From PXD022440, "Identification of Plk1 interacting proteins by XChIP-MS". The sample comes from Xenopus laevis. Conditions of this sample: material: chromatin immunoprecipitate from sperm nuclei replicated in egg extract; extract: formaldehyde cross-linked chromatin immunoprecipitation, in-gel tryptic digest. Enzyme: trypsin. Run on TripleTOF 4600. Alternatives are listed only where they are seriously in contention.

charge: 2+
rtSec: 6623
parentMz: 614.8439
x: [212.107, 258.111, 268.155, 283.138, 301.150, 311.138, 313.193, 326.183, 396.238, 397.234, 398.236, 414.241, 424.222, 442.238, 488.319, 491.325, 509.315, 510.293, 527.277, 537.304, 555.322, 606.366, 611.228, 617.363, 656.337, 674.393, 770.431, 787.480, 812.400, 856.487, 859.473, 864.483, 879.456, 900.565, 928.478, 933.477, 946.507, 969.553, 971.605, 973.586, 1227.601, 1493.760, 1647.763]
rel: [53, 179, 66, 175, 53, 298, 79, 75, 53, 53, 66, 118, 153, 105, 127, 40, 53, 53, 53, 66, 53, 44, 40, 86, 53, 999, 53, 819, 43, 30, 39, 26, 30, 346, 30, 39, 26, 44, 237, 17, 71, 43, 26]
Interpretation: EGAALIGESLLR (confidence 90%)
Monoisotopic mass: 1227.6823 Da
Bonds covered: 5 of 11
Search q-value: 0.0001
Peak assignments:
b3: 258.111
b4-H2O: 311.138
internal-GAAL: 313.193
a5: 414.241
b5-H2O: 424.222
b5: 442.238
b6-H2O: 537.304
b6: 555.322
y5: 617.363
y6: 674.393
y7: 787.480
y8: 900.565
y9: 971.605